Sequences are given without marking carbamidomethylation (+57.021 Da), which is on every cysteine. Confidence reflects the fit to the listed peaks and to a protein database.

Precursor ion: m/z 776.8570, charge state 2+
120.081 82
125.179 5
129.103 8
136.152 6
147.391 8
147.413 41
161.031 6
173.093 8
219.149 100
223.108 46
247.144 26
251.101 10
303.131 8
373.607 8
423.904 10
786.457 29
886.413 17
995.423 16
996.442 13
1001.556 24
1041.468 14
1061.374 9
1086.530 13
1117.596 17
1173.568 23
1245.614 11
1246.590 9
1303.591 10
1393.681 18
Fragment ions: a2 223.11; b2 251.10; y7 886.41; y9 1086.53; y10 1173.57
Best candidate: SYESSLTWAHSER
Confidence in the match: good, 90%
Modified residues: none
Elemental formula: C67H97N19O24
Calculated mass: 1551.6954 Da
Precursor mass error: +2.6 ppm
Intensity explained: 18%
Bonds covered: 4 of 12
Source protein: MOXD1 homolog 1-like (LOC113499082, A0A7E5W3P6)
Protein positions: 73-85

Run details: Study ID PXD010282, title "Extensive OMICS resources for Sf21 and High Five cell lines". Species in the dataset: Spodoptera frugiperda and Trichoplusia ni. Conditions of this sample: strain: High Five; material: cells; extract: tryptic peptides, high pH reversed-phase prefractionated; method: MaxQuant Andromeda peak list, HCD FTMS. The proteins had been digested by trypsin. Multiply charged fragments may be listed at their singly charged m/z, since the data were charge-deconvoluted.